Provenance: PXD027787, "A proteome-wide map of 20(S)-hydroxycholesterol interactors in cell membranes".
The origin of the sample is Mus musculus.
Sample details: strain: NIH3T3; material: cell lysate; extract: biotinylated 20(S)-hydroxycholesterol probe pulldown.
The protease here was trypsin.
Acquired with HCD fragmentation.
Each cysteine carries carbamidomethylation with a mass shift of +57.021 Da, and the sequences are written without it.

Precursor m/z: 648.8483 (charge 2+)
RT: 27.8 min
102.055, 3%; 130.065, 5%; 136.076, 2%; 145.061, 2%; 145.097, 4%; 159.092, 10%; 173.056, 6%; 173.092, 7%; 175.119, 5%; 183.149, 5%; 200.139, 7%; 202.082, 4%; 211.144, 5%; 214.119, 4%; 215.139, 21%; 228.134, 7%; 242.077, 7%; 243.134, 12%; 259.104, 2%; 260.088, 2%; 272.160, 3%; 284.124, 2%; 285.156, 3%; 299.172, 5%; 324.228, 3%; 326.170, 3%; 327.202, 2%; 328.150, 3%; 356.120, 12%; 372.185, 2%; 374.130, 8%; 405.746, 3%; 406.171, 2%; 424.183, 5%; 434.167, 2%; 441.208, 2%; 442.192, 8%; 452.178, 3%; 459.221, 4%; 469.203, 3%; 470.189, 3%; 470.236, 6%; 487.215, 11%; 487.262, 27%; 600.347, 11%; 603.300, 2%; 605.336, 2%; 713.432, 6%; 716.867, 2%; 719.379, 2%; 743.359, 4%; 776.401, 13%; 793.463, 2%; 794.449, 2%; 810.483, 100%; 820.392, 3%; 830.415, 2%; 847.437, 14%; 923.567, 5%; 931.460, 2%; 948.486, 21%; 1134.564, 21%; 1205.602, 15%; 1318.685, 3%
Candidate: DGSNLPILPSQR
Probability correct: 99%
Lower-ranked matches: -
Error: -1.0 ppm | Explained intensity: 54% | Protein match: Myoferlin (Myof, Q69ZN7) | Taxon: Mus musculus | Precursor neutral mass: 1295.682 Da
Fragment assignments:
mz,ion
145.061,a2+
173.056,b2+
175.119,y1+
183.149,internal-LP-CO
200.139,internal-NL-CO
202.082,internal-SN
211.144,internal-LP
228.134,internal-NL
242.077,b3-H2O+
259.104,internal-GSN
260.088,b3+
324.228,internal-LPI
356.120,b4-H2O+
372.185,internal-GSNL
374.130,b4+
405.746,y7++
459.221,a5+
469.203,b5-H2O+
470.189,b5-NH3+
470.236,y4-NH3+
487.215,b5+
487.262,y4+
600.347,y5+
713.432,y6+
793.463,y7-NH3+
810.483,y7+
923.567,y8+